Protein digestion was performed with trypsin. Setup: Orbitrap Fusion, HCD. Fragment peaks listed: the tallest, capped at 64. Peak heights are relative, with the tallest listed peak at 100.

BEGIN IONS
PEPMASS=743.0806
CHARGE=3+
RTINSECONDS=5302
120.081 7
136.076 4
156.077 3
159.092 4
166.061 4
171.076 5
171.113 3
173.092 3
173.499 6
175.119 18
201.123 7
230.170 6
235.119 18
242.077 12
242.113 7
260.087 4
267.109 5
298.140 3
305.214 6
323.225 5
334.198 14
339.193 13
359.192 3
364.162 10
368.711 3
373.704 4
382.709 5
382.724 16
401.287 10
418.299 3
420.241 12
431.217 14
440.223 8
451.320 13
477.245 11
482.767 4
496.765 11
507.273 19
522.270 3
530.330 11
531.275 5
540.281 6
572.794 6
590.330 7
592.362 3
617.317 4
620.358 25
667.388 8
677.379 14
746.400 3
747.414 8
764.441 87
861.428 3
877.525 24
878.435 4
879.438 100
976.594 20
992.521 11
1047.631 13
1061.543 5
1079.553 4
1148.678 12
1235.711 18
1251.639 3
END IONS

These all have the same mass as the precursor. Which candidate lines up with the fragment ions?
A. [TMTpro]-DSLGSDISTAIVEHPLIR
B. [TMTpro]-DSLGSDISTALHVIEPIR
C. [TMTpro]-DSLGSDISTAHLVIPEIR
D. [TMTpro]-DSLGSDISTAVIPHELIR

Choose D, [TMTpro]-DSLGSDISTAVIPHELIR.

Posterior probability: 99%
Peak assignments:
internal LG 171.113
internal TA 173.092
y1 175.119
internal SL 201.123
internal PH 235.119
internal GSD-H2O 242.077
internal GSD 260.087
internal HE 267.109
cleaved tag 305.214
y5++ 334.198
internal STAV 359.192
internal PHE 364.162
y6++ 382.724
y3 401.287
b1 420.241
internal IPHE 477.245
b2 507.273
y4 530.330
internal PHELI 590.330
a3 592.362
b3 620.358
y5 667.388
b4 677.379
b5-H2O 746.400
y6-NH3 747.414
y6 764.441
b6-H2O 861.428
y7 877.525
b6 879.438
y8 976.594
b7 992.521
y9 1047.631
b8-H2O 1061.543
b8 1079.553
y10 1148.678
y11 1235.711
b10 1251.639